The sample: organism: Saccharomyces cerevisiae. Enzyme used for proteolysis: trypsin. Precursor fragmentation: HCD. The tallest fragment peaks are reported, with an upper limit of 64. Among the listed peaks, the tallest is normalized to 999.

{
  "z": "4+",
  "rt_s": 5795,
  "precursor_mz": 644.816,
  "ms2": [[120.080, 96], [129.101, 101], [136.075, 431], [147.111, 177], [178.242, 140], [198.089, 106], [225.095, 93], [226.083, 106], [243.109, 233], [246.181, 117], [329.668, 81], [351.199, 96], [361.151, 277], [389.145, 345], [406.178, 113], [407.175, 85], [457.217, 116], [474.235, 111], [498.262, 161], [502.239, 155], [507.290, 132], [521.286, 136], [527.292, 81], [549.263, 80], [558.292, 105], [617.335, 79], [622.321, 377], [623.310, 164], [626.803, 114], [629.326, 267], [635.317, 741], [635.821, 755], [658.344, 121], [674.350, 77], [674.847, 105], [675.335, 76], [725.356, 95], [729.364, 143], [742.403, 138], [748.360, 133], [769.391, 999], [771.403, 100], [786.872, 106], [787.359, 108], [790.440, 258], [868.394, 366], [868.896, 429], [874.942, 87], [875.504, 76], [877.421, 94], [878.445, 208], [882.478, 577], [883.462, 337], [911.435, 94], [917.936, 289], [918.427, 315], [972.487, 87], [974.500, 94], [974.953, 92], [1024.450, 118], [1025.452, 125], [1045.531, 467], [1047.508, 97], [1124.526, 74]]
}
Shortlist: {"DKLNSAIVYDRDFQYSYFGFK": "high, 99%"}
PTMs: none
Molecular formula: C121H170N28O35
Monoisotopic mass: 2575.2383 Da
Matched intensity: 32%
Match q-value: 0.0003
Precursor neutral mass: 2575.235 Da
Order taken from the database: D1-S5, D10-F13, S16-Y17, G19-F20
Fragment matches: y_1 147.11, y_3 351.20, y_4 498.26, y_6 748.36, y_7 911.44, y_12++ 786.87, y_13++ 868.39, y_14++ 917.94, b_5 558.29, b_6 629.33, b_7 742.40, b_13++ 769.39, y_1-H2O 129.10, imm. F 120.08, imm. Y 136.08, y_13++ 13C 868.90
Further peaks fit a co-eluting peptide: QNYLFDNFVK, 2+, precursor 644.32. Ions: b_2 243.11, y_2 246.18, y_4 507.29, y_5 622.32, y_7 882.48, y_8 1045.53